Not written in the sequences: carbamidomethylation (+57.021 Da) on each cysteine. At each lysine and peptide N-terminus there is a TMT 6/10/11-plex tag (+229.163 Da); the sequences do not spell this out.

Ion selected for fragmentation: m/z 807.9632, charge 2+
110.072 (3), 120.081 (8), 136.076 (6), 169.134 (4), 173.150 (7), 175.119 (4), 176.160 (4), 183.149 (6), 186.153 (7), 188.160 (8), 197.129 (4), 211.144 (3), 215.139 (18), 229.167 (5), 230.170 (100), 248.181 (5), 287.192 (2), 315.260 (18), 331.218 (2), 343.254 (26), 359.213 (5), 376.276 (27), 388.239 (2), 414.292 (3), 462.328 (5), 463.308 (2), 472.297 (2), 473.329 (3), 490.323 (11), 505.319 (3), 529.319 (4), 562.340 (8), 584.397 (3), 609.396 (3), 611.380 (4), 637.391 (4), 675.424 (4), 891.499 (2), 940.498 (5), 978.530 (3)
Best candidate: LFFSSEIGEK [99%]
Modifications: only the fixed ones | Elemental formula: C70[13C]8H121N13[15N]2O21 | Monoisotopic mass: 1613.9071 Da | Explained intensity: 66% | Backbone bonds with an ion: 8 of 9 | Protein: CRAL-TRIO domain-containing protein (EMIHUDRAFT_357995, R1BMI0) | Position in protein: 189-198 | Protein's organism: Emiliania huxleyi
Assignments:
110.072 3 unassigned
120.081 8 imm. F
136.076 6 unassigned
169.134 4 unassigned
173.150 7 unassigned
175.119 4 unassigned
176.160 4 unassigned
183.149 6 unassigned
186.153 7 unassigned
188.160 8 unassigned
197.129 4 unassigned
211.144 3 unassigned
215.139 18 unassigned
229.167 5 unassigned
230.170 100 whole tag
248.181 5 unassigned
287.192 2 unassigned
315.260 18 a1
331.218 2 unassigned
343.254 26 b1
359.213 5 unassigned
376.276 27 y1
388.239 2 unassigned
414.292 3 unassigned
462.328 5 a2
463.308 2 unassigned
472.297 2 unassigned
473.329 3 unassigned
490.323 11 b2
505.319 3 y2
529.319 4 unassigned
562.340 8 y3
584.397 3 unassigned
609.396 3 a3
611.380 4 unassigned
637.391 4 b3
675.424 4 y4
891.499 2 y6
940.498 5 b6
978.530 3 y7

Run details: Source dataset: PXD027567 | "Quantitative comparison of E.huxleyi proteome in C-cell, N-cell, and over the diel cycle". Sample: Emiliania huxleyi. Cleaved with trypsin. The instrument in this experiment was Q Exactive HF; ions were fragmented by HCD.